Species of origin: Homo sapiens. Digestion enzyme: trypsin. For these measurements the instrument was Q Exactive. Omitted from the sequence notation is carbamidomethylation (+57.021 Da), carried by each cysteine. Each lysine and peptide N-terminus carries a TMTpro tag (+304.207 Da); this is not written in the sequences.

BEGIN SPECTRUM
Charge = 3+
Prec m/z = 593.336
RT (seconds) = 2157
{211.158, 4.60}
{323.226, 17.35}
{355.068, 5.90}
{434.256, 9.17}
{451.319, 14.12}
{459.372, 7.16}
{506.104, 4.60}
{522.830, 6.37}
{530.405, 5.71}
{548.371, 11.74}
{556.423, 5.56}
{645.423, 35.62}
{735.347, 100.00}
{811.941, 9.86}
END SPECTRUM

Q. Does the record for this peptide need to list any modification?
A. No.

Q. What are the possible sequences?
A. EGEDERLPPK (0.99)

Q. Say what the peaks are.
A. 735.347 = b(4); 645.423 = y(3); 451.319 = y(1); 548.371 = y(2); 434.256 = b(1)

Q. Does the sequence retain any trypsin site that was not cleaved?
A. No cut occurred after R6, so the count is 1.